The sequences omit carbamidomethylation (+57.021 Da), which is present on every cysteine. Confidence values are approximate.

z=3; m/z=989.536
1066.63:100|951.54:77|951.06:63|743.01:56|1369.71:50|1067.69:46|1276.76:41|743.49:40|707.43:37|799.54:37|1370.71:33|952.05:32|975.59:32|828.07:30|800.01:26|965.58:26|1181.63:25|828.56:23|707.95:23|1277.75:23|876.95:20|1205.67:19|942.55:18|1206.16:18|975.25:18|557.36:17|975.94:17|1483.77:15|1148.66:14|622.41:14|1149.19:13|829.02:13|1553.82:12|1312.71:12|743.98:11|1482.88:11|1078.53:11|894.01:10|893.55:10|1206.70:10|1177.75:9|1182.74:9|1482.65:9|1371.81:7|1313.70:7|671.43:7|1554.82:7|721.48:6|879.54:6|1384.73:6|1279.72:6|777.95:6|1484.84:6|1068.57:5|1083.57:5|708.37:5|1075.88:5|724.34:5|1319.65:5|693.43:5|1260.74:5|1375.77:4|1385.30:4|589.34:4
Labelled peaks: 557.36 is y5 | 671.43 is y6 | 1066.63 is y10 | 1181.63 is y11 | 1312.71 is y12 | 1369.71 is y13 | 1482.88 is y14 | 1553.82 is y15 | 1384.73 is y26(2+) | 622.41 is b5 | 965.58 is b8 | 1078.53 is b9 | 1177.75 is b10 | 589.34 is b10(2+) | 1276.76 is b11 | 707.43 is b12(2+) | 743.01 is b13(2+) | 799.54 is b14(2+) | 828.07 is b15(2+) | 893.55 is b16(2+) | 951.06 is b17(2+) | 1148.66 is b21(2+) | 1205.67 is b22(2+) | 1067.69 is y10 13C | 1182.74 is y11 13C | 1277.75 is b11 13C | 1313.70 is y12 13C | 1370.71 is y13 13C | 1554.82 is y15 13C
Peptide candidates:
1) [Carbamyl]-RPIVIPMDIVVHAIGMDPNALNPEIAK - 0.70
2) another sequence or form - 0.30
Measured neutral mass: 2965.586 Da

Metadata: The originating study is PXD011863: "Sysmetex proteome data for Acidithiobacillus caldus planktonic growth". The sample derives from Acidithiobacillus caldus. Part of a biomining project studying planktonic and mineral-attached (biofilm) cells of acidophilic bacteria during chalcopyrite bioleaching, alone or in combinations and inoculation orders. This dataset holds proteomes of planktonic Acidithiobacillus caldus cells. Experimental condition: material: planktonic cells. Cleaved with trypsin. Note that the instrument was LTQ Orbitrap Elite. Fragment m/z values are accurate only to about 0.5.